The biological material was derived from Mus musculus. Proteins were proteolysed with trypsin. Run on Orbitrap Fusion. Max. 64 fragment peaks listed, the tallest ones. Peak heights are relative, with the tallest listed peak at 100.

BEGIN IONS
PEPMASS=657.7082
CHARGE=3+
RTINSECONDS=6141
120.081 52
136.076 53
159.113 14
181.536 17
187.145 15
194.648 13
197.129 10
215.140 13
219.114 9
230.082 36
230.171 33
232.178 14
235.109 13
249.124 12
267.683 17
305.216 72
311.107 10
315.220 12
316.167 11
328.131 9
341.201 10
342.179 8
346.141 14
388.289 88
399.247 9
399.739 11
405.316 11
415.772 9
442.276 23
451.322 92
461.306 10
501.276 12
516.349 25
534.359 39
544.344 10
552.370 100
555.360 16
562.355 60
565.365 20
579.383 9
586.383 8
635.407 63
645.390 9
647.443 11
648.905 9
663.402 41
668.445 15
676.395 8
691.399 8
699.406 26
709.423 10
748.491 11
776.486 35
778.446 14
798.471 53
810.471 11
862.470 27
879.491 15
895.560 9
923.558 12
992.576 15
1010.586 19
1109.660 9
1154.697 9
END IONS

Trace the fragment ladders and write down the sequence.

The precursor m/z of 657.7082 at charge 3+ translates to a neutral mass of 1970.103 Da.

Starting from water plus a proton (19.018), the y series reads from the C-terminus:
y1 451.322: +432.304 = K(+304.21)
y2 552.370: +101.048 = T
y3 699.406: +147.036 = M(+15.99)
y4 862.470: +163.064 = Y
Step from the last y ion to MH+: 1108.64 = a stretch that the mass alone does not identify

For the b series, read from the N-terminus and start from a proton (1.007):
b2 215.140: +214.133 = a gap, perhaps L/I + T
b3 647.443: +432.303 = K(+304.21)
b4 776.486: +129.043 = E
b5 923.558: +147.072 = F
b6 1010.586: +87.028 = S
b7 1109.660: +99.074 = V

From these steps alone: <214.133>K[+304.2071]EFSVYM[+15.9949]TK[+304.2071].

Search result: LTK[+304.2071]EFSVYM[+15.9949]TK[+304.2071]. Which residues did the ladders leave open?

Gap 214.133 -> LT (214.132)
Total: 1970.104 Da calculated, 1970.103 Da from the precursor.

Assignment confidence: 0.99
Fragment ions:
mz,ion
120.081,immonium F
136.076,immonium Y
187.145,a2
197.129,b2-H2O
215.140,b2
267.683,y2-H2O^2+
305.216,intact tag
315.220,b3-H2O^2+
341.201,y3-H2O^2+
451.322,y1
534.359,y2-H2O
552.370,y2
635.407,y3-CH4SO
645.390,int. TK[+304.2071]E-H2O
647.443,b3
663.402,int. TK[+304.2071]E
699.406,y3
709.423,int. K[+304.2071]EF
748.491,a4
776.486,b4
798.471,y4-CH4SO
810.471,int. TK[+304.2071]EF
862.470,y4
895.560,a5
923.558,b5
992.576,b6-H2O
1010.586,b6
1109.660,b7